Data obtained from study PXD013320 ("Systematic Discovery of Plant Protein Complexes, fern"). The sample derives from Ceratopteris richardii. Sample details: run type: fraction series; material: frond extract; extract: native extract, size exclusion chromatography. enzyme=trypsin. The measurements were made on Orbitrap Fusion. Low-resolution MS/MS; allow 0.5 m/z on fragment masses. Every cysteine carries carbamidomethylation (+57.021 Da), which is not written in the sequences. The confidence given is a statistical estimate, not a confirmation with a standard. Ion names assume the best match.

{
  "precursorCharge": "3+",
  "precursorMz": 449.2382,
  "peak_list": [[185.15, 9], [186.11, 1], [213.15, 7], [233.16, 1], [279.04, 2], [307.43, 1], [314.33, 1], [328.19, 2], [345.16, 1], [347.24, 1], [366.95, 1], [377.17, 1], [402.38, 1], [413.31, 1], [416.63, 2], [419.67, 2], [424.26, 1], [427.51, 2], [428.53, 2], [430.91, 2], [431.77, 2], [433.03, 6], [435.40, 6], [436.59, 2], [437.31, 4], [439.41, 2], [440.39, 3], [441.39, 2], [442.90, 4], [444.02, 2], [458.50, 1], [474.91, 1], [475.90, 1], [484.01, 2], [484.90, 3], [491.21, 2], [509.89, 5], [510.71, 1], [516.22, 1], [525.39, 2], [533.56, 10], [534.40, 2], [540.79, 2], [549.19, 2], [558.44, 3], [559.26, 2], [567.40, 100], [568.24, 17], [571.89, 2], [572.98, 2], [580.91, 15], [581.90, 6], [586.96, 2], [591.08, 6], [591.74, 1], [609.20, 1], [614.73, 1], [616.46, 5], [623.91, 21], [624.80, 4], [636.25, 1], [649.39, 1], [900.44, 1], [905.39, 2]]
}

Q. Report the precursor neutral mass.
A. The value is 1344.693 Da, the product of (m/z − 1.00728) and 3.

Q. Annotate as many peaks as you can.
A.
509.89: y8^2
567.40: y9^2
623.91: y10^2
213.15: b2
431.77: b7^2
558.44: y9-H2O^2
185.15: a2

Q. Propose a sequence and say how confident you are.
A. VLDIYEEHLSK (99%)

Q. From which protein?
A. glutathione transferase (KP509_07G051100, A0A8T2UEU9), residues 146 to 156.